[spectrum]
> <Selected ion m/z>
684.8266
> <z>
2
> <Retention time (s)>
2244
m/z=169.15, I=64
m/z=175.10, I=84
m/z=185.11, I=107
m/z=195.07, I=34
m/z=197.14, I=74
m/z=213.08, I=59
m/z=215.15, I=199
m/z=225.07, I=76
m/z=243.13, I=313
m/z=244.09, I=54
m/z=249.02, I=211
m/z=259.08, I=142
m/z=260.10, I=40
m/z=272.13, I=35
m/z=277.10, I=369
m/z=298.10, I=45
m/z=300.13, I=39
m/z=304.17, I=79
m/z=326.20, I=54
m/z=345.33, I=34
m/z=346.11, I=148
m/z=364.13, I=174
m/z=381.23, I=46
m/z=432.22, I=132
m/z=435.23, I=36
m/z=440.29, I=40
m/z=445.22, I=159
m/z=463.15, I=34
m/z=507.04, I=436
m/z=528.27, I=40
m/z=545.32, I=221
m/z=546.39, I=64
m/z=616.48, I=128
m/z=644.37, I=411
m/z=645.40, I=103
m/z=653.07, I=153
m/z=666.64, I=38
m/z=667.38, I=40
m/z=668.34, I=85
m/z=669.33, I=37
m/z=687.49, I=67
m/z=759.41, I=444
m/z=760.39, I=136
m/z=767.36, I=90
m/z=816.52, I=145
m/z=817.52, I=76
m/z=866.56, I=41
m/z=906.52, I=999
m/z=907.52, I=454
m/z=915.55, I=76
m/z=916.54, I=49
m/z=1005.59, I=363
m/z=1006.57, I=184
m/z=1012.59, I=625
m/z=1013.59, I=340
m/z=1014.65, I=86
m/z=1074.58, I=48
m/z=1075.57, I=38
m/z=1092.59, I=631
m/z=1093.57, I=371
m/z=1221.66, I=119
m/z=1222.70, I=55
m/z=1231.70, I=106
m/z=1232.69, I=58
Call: M[+15.9949]ESVFDVLQER
Chance of being right: 99%
Mods: oxidation on M1
Error: -0.3 ppm
Bond coverage: 10 of 10
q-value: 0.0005
Measured neutral mass: 1367.639 Da
Order taken from the database: none
Fragment annotation: 906.52 y7 | 1092.59 y9 | 907.52 y7 isotope | 759.41 y6 | 644.37 y5 | 1093.57 y9 isotope | 277.10 b2 | 1005.59 y8 | 545.32 y4 | 249.02 a2 | 1006.57 y8 isotope | 364.13 b3 | 445.22 b4-H2O | 346.11 b3-H2O | 259.08 b2-H2O | 760.39 y6 isotope | 432.22 y3 | 1221.66 y10 | 645.40 y5 isotope | 175.10 y1 | 304.17 y2 | 546.39 y4 isotope | 1222.70 y10 isotope | 1074.58 y9-H2O | 528.27 y4-NH3 | 435.23 a4 | 463.15 b4

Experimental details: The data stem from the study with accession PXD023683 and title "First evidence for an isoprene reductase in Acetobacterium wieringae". Sample details: organism: enrichment culture (Acetobacterium wieringae and Comamonas sp.); material: cells; medium: H2/bicarbonate minimal medium; treatment: isoprene; time: 10 days. Cleaved with trypsin. These are HCD spectra acquired on Orbitrap Fusion Lumos. Fragment masses are of low resolution, good to about 0.5 m/z.